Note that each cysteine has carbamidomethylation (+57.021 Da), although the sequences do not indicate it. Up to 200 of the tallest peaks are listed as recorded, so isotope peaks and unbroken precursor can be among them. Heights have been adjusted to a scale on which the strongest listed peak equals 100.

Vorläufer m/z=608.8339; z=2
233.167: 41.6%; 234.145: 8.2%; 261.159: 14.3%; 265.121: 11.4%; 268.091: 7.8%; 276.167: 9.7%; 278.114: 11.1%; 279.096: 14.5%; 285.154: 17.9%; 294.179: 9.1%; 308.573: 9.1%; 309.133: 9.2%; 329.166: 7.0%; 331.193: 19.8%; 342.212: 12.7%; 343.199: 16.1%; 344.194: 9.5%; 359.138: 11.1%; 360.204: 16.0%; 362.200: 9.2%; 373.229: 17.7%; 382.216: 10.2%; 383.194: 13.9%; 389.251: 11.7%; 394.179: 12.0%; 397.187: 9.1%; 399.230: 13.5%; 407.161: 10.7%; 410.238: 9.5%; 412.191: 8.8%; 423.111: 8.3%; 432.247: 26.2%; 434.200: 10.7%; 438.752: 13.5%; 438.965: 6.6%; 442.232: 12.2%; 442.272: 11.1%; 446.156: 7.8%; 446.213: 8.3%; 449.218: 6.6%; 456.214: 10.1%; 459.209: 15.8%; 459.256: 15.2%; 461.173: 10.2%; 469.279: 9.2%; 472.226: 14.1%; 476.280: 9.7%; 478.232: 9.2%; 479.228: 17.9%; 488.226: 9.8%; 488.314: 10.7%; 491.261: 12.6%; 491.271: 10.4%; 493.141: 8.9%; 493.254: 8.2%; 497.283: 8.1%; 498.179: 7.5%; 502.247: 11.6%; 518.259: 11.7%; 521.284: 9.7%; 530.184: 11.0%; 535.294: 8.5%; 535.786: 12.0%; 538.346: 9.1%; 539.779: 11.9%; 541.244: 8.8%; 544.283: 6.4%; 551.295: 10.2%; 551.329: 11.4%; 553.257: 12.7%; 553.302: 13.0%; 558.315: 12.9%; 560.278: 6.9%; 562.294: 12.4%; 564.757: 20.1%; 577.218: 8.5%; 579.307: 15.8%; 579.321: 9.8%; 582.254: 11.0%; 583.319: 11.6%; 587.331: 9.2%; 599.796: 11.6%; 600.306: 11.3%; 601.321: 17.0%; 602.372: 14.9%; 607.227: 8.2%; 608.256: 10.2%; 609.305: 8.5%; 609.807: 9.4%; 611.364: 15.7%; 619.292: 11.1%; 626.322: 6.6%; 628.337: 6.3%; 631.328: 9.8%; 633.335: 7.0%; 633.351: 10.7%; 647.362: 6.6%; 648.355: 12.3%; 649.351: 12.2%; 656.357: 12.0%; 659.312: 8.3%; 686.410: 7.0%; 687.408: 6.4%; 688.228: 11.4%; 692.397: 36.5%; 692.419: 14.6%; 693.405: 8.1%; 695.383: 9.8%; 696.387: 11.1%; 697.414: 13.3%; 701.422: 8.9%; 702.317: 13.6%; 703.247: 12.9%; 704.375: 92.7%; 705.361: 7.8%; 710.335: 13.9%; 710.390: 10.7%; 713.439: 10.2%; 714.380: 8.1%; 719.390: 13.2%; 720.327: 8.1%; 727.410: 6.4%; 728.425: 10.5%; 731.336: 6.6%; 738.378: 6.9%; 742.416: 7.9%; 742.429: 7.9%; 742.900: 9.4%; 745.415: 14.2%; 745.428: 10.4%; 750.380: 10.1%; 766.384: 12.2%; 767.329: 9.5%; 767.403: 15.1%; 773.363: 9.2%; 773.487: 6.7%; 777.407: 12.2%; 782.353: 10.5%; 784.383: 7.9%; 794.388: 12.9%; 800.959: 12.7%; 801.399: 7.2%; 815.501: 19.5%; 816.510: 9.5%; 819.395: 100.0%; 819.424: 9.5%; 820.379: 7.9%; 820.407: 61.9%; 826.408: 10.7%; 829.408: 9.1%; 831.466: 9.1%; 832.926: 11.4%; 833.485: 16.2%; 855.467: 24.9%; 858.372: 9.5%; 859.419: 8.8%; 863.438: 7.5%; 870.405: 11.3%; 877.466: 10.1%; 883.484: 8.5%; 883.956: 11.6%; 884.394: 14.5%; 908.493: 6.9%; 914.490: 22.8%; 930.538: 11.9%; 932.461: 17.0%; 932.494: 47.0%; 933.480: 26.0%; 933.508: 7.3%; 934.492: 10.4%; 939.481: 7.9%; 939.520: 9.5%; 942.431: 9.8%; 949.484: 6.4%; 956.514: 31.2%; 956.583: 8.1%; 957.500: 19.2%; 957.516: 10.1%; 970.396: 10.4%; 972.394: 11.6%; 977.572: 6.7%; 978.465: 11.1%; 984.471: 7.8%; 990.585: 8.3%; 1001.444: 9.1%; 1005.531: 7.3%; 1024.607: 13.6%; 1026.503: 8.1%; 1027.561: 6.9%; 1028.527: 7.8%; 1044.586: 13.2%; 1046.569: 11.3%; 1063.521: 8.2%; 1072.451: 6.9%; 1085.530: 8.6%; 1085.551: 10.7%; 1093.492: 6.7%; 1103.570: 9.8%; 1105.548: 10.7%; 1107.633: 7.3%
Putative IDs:
- LFTYIFTPSK 99%
Mods: none | Theoretical neutral mass: 1215.6540 Da | Precursor error: -0.6 ppm | Bonds covered: 8 of 9 | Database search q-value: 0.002
Peak annotations: 233.167 is a(2); 234.145 is y(2); 261.159 is b(2); 331.193 is y(3); 344.194 is b(3)-H2O; 362.200 is b(3); 432.247 is y(4); 562.294 is y(5)-NH3; 579.307 is y(5); 692.397 is y(6); 693.405 is y(6) isotope; 767.403 is b(6)-H2O; 855.467 is y(7); 939.481 is y(8)-NH3; 956.514 is y(8); 957.516 is y(8) isotope; 1085.551 is y(9)-H2O; 1103.570 is y(9)

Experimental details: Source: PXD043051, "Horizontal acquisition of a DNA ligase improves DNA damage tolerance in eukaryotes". Taxonomy: Adineta vaga. Sample conditions: material: whole animal soluble protein extract. Peptides were produced with trypsin as the protease. These spectra were measured on timsTOF Pro.